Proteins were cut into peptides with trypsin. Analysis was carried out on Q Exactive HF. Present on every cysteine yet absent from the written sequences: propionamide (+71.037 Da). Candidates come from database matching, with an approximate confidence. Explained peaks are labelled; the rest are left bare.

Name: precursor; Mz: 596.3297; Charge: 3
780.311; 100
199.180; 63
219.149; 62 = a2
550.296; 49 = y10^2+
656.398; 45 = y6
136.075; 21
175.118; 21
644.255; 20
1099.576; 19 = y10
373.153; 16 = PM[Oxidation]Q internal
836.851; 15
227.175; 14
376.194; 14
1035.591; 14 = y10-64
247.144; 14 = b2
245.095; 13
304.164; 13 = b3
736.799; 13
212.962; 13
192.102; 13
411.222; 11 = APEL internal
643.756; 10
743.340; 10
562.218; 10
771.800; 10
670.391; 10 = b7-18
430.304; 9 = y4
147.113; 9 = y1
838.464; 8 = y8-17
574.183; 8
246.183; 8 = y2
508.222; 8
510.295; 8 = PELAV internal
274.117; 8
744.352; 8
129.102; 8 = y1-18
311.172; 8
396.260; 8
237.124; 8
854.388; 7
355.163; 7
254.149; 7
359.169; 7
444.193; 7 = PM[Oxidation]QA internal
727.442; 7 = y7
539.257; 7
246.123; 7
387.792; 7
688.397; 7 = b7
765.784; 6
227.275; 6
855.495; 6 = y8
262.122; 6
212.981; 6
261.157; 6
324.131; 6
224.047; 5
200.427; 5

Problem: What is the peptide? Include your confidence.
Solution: FVGLGTLPM[Oxidation]QAPELAVK
Certainty: 99%
Lower-ranked matches: none

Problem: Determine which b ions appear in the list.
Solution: b2, b3 and b7.